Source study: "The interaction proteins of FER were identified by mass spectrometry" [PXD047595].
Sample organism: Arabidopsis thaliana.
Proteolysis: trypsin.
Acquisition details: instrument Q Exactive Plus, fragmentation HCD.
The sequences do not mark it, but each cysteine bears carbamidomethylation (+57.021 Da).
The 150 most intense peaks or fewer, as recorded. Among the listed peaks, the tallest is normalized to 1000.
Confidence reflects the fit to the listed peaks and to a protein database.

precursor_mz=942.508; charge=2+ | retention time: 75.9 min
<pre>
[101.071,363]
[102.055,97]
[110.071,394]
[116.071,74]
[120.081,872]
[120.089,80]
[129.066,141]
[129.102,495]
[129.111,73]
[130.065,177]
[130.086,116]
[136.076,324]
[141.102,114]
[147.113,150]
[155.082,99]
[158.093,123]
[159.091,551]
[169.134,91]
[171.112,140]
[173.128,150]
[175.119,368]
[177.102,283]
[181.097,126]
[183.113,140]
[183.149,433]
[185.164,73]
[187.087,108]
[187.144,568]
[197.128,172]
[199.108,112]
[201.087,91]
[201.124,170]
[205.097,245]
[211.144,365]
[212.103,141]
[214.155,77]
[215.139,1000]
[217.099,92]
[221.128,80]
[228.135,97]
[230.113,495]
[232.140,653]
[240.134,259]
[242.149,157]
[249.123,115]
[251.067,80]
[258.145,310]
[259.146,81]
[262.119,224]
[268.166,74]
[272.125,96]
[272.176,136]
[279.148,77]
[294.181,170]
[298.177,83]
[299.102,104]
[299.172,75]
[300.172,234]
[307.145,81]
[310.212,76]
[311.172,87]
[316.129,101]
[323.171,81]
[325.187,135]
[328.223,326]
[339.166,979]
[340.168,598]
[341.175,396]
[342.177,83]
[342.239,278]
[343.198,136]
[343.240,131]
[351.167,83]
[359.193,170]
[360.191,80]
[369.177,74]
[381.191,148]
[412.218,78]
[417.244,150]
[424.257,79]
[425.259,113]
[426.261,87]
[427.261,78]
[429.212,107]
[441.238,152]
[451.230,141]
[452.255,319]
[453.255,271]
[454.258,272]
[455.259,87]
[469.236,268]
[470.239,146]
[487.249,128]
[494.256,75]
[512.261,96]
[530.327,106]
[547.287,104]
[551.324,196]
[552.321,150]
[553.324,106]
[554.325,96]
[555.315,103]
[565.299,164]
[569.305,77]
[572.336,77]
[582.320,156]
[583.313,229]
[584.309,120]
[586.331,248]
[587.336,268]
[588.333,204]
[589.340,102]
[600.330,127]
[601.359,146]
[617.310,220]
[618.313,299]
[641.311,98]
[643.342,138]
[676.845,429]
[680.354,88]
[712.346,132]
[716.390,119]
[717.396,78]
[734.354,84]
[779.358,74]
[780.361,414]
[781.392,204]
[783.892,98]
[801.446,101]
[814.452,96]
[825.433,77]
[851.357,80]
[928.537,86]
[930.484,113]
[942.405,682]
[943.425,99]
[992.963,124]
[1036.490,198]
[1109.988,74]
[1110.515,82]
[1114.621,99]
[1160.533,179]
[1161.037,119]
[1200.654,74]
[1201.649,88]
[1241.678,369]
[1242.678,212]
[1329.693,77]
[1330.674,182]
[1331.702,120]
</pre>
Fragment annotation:
  147.113 y(1) +K
  417.244 y(4) +AAQ
  530.327 y(5) +L
  601.359 y(6) +A
  801.446 y(8) +AE
  930.484 y(9) +E
  1241.678 y(12) +PTL
  215.139 b(2) +TL
  328.223 b(3) +L
  643.342 b(5) +WE
  129.102 y(1)-H2O
  130.086 y(1)-NH3
  258.145 y(2)-NH3
  676.845 y(13)-H2O²⁺
  197.128 b(2)-H2O
  310.212 b(3)-H2O
  187.144 a(2)
  272.125 int(AEA)
  429.212 int(LWE)
  641.311 int(PTLEAE)
  101.071 imm. Q
  102.055 imm. E
  159.091 imm. W
  259.146 y(2)-NH3 isotope
  1242.678 y(12) isotope
Possible sequences:
1. TLLWEPTLEAEALAAQK - 0.99
Modifications: none; Molecular formula: C86H138N20O27; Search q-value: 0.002; Termini: one end was not made by the enzyme